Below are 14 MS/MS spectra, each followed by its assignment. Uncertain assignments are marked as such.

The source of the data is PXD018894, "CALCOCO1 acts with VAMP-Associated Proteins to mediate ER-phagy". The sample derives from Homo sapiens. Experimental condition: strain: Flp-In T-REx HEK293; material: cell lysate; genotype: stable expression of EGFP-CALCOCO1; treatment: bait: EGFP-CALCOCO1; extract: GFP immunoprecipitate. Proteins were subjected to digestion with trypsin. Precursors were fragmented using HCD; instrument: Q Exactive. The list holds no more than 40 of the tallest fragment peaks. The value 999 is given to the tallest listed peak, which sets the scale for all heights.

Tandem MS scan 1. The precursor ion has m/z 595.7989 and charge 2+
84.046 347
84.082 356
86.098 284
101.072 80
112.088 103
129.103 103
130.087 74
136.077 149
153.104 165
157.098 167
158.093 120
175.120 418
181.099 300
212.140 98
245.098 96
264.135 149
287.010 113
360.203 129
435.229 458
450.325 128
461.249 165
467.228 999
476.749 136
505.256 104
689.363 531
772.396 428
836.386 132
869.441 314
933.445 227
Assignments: 175.120 is y1 +R, 360.203 is y3 +GQ, 461.249 is y4 +T, 689.363 is y6 +S(+27.99)L, 836.386 is y7 +M(+15.99), 933.445 is y8 +P, 467.228 is y8(2+), 157.098 is b2 +VG, 158.093 is y1-17, 772.396 is y7-64, 435.229 is y8-64(2+), 129.103 is a2, 245.098 is internal-PM(+15.99), 84.046 is Imm-Q-17, 86.098 is Imm-L/I, 101.072 is Imm-Q, 112.088 is Imm-R-17
Top hit: VGTPM(+15.99)S(+27.99)LTGQR [85%]

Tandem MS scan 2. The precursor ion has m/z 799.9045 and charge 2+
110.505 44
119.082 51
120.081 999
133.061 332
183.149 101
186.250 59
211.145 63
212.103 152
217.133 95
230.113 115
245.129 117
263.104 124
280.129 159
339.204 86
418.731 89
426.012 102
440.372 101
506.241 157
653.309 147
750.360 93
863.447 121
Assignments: 133.061 is y1 +N, 280.129 is y2 +F, 245.129 is b2 +FP, 653.309 is b5 +FFN, 750.360 is b6 +P, 863.447 is b7 +I, 263.104 is y2-17, 217.133 is a2, 183.149 is internal-PI-28, 211.145 is internal-PI, 212.103 is internal-NP, 230.113 is internal-QT, 339.204 is internal-PIQ, 506.241 is internal-PFFN, 120.081 is Imm-F
Top hit: FPFFNPIQTQVFN [99%]

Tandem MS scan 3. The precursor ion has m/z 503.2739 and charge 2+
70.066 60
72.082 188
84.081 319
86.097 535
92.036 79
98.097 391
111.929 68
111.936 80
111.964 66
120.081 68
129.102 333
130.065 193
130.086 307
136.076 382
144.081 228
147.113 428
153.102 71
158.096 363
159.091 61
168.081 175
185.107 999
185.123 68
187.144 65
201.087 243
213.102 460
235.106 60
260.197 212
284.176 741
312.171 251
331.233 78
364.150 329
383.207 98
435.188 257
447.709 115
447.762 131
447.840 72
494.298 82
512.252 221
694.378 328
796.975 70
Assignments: 147.113 is y1 +K, 260.197 is y2 +L, 331.233 is y3 +A, 494.298 is y4 +Y, 694.378 is y6 +AE, 312.171 is b2 +(+26.02)-VW, 383.207 is b3 +A, 512.252 is b4 +E, 129.102 is y1-18, 130.086 is y1-17, 98.097 is a1, 284.176 is a2, 201.087 is internal-AE, 235.106 is internal-YA, 364.150 is internal-AEY, 435.188 is internal-AEYA, 72.082 is Imm-V, 84.081 is Imm-K-17, 86.097 is Imm-L/I, 136.076 is Imm-Y, 159.091 is Imm-W
Top hit: (+26.02)-VWAEYALK [90%]

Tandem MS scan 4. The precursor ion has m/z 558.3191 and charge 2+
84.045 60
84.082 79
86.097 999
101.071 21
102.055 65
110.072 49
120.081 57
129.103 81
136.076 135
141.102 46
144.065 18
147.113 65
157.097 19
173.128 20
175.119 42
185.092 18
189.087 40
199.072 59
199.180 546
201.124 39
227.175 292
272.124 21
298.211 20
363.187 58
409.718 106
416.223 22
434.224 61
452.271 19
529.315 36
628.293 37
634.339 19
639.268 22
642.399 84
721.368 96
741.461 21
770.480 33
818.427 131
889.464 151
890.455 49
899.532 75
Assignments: 147.113 is y1 +K, 363.187 is y3 +SE, 434.224 is y4 +A, 634.339 is y6 +SL, 721.368 is y7 +S, 818.427 is y8 +P, 409.718 is y8(2+), 889.464 is y9 +A, 227.175 is b2 +II, 298.211 is b3 +A, 129.103 is y1-18, 199.180 is a2, 157.097 is internal-PS-28, 173.128 is internal-SL-28, 185.092 is internal-PS, 201.124 is internal-SL, 272.124 is internal-PSS, 84.045 is Imm-E-18, 84.082 is Imm-K-17, 86.097 is Imm-L/I, 102.055 is Imm-E
Top hit: IIAPSSLASEK [99%]

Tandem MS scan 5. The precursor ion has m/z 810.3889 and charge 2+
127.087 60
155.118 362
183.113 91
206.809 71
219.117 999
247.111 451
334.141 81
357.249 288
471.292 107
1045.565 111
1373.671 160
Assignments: 357.249 is y3 +PLK, 471.292 is y4 +N, 1373.671 is y13, 247.111 is b2 +M(+15.99)V, 334.141 is b3 +S, 183.113 is b2-64, 219.117 is a2
Top hit: M(+15.99)VSSQNTANEANPLK [90%]

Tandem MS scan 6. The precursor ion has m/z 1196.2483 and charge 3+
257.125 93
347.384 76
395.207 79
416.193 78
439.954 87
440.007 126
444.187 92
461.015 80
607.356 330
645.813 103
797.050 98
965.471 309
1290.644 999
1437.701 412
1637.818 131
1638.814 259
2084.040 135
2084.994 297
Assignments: 395.207 is y3 +YGR, 607.356 is y5 +LV, 965.471 is y8 +NED, 1290.644 is y11 +PID, 645.813 is y11(2+), 1437.701 is y12 +F, 1637.818 is y14 +SI, 2084.040 is y17 +PWY, 257.125 is internal-QQ
Top hit: NVQQGFAATLDDDKPWYSIFPIDNEDLVYGR [60%]

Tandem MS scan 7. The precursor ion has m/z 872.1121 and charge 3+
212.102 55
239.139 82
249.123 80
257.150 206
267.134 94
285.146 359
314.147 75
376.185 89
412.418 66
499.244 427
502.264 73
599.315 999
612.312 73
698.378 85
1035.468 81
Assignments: 502.264 is y5, 599.315 is y6 +P, 698.378 is y7 +V, 285.146 is b2 +(+42.01)-EL, 499.244 is b4 +VD, 612.312 is b5 +I, 267.134 is b2-18, 257.150 is a2, 212.102 is internal-PN, 314.147 is internal-GQQ, 376.185 is internal-DIF
Top hit: (+42.01)-ELVDIFVVGQQC(+57.02)PLFEVPGPNSK [40%]

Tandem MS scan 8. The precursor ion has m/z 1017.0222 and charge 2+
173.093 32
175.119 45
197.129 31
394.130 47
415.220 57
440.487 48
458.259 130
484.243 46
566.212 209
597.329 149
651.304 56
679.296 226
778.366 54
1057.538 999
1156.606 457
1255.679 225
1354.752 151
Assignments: 175.119 is y1 +R, 1057.538 is y10, 1156.606 is y11 +V, 1255.679 is y12 +V, 1354.752 is y13 +V, 173.093 is b2 +TA, 415.220 is b4 +IE, 566.212 is b5 +C(+47.98), 679.296 is b6 +L, 778.366 is b7 +V, 651.304 is a6, 197.129 is internal-VP, 394.130 is internal-IEC(+47.98)
Top hit: TAIEC(+47.98)LVVVPVSQASANQR [40%]

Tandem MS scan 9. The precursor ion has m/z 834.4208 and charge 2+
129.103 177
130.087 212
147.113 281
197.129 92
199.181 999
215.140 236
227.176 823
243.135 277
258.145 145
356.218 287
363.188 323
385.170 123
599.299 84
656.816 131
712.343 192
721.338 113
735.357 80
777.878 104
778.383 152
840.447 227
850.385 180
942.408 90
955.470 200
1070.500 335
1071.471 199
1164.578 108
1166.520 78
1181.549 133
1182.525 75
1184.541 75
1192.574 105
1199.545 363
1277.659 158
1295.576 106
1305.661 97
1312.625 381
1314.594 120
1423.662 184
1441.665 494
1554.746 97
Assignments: 147.113 is y1 +K, 363.188 is y3 +SE, 955.470 is y8, 1070.500 is y9 +D, 1199.545 is y10 +E, 1312.625 is y11 +L, 656.816 is y11(2+), 1441.665 is y12 +E, 721.338 is y12(2+), 1554.746 is y13 +L, 777.878 is y13(2+), 227.176 is b2 +IL, 356.218 is b3 +E, 850.385 is b7, 1192.574 is b10 +IQT, 1305.661 is b11 +I, 129.103 is y1-18, 130.087 is y1-17, 258.145 is y2-18, 1182.525 is y10-17, 1423.662 is y12-18, 199.181 is a2, 1164.578 is a10, 1277.659 is a11, 197.129 is internal-TI-18, 215.140 is internal-TI, 243.135 is internal-LE, 778.383 is y13(2+) M+1
Top hit: ILELEDDIQTISEK plus a sodium ion in place of a proton (+21.982 Da), site not determined [90%]

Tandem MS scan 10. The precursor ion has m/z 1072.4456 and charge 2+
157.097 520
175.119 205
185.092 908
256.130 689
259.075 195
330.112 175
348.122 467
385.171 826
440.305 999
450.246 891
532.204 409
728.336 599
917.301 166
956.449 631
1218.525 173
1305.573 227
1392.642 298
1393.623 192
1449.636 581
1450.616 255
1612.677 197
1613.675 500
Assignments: 175.119 is y1 +R, 450.246 is y3 +FQ, 728.336 is y5 +YD, 956.449 is y7 +LD, 1305.573 is y10 +SFD, 1449.636 is y12 +GS, 1612.677 is y13 +Y, 185.092 is b2 +(+26.02)-SA, 256.130 is b3 +A, 385.171 is b4 +E, 532.204 is b5 +M(+15.99), 157.097 is a2, 330.112 is internal-AEM(+15.99)-18, 348.122 is internal-AEM(+15.99)
Top hit: (+26.02)-SAAEM(+15.99)YGSSFDLDYDFQR [90%]

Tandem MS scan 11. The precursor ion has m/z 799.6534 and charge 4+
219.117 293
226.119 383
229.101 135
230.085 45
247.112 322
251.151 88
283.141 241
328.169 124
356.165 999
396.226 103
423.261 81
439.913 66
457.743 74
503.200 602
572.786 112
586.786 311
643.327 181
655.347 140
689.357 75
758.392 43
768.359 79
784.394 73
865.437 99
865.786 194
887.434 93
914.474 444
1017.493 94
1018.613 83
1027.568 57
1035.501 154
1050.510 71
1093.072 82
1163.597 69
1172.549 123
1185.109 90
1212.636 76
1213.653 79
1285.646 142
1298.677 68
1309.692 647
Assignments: 423.261 is y3 +YLK, 689.357 is y5 +HE, 914.474 is y7 +PQ, 457.743 is y7(2+), 1027.568 is y8 +L, 1212.636 is y10 +GQ, 1309.692 is y11 +P, 655.347 is y11(2+), 1185.109 is y20(2+), 865.437 is y22(3+) +PQ, 356.165 is b3 +C(+39.99)IV, 503.200 is b4 +M(+15.99), 229.101 is a2, 328.169 is a3, 219.117 is internal-VM(+15.99)-28, 226.119 is internal-PQ, 247.112 is internal-VM(+15.99), 251.151 is internal-HL, 283.141 is internal-PGQ, 396.226 is internal-LPGQ
Top hit: C(+39.99)IVM(+15.99)VPQWGTHQTVHLPGQLPQHEYLK [40%]

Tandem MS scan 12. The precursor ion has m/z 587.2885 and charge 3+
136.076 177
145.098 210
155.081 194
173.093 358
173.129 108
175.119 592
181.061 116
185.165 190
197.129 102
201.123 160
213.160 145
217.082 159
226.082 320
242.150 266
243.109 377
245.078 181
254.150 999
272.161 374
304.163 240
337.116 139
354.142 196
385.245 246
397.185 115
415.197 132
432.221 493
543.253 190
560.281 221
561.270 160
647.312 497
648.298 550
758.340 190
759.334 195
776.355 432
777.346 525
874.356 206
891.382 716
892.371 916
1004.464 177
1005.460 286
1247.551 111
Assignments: 175.119 is y1 +R, 304.163 is y2 +E, 432.221 is y3 +Q, 560.281 is y4 +Q, 647.312 is y5 +S, 776.355 is y6 +E, 891.382 is y7 +D, 1004.464 is y8 +L, 1247.551 is y10 +N(+0.98)Q, 173.093 is b2 +AT, 272.161 is b3 +V, 385.245 is b4 +L, 415.197 is y3-17, 543.253 is y4-17, 758.340 is y6-18, 759.334 is y6-17, 874.356 is y7-17, 155.081 is b2-18, 254.150 is b3-18, 145.098 is a2, 173.129 is internal-TV-28, 185.165 is internal-VL-28, 201.123 is internal-TV, 213.160 is internal-VL, 217.082 is internal-ES, 242.150 is internal-LQ, 245.078 is internal-DE
Top hit: ATVLQN(+0.98)QLDESQQER [70%] / ATVLQNQ(+0.98)LDESQQER [20%]
The site of the modification is ambiguous.

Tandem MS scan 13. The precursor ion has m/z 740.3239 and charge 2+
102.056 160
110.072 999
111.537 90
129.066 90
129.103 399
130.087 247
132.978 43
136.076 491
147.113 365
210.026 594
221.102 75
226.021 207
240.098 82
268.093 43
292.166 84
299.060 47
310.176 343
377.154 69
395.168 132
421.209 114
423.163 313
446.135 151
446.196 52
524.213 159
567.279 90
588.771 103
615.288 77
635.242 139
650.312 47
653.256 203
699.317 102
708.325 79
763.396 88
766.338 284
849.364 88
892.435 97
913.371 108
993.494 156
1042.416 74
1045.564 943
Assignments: 147.113 is y1 +K, 310.176 is y2 +Y, 567.279 is y4 +EQ, 423.163 is b3 +(+27.99)-QEH, 524.213 is b4 +T, 653.256 is b5 +E, 766.338 is b6 +L, 913.371 is b7 +M(+15.99), 1042.416 is b8 +E, 129.103 is y1-18, 130.087 is y1-17, 292.166 is y2-18, 421.209 is y3-17, 650.312 is y5-64, 763.396 is y6-64, 993.494 is y8-64, 588.771 is y9-18(2+), 268.093 is b2-18, 635.242 is b5-18, 129.066 is a1, 395.168 is a3, 708.325 is prec-64(2+), 102.056 is Imm-E, 110.072 is Imm-H, 136.076 is Imm-Y
Top hit: (+27.99)-QEHTELM(+15.99)EQYK [65%] / QEHT(+27.99)ELM(+15.99)EQYK [25%]
The site of the modification is ambiguous.

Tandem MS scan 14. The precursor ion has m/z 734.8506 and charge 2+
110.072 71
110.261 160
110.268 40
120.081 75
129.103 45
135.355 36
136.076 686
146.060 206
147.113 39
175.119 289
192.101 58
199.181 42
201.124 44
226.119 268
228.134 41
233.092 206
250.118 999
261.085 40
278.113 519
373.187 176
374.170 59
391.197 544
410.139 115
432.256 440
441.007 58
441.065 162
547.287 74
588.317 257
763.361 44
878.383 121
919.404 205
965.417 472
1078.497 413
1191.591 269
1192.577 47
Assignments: 175.119 is y1 +R, 432.256 is y4 +GTV, 547.287 is y5 +D, 763.361 is y7 +SE, 878.383 is y8 +S(+27.99), 965.417 is y9 +S, 1078.497 is y10 +L, 1191.591 is y11 +L, 278.113 is b2 +NY, 391.197 is b3 +L, 261.085 is b2-17, 373.187 is b3-18, 374.170 is b3-17, 250.118 is a2, 201.124 is internal-LS, 136.076 is Imm-Y
Top hit: NYLLSS(+27.99)SEDGTVR [80%] / NYLLSSS(+27.99)EDGTVR [5%]
The site of the modification is ambiguous.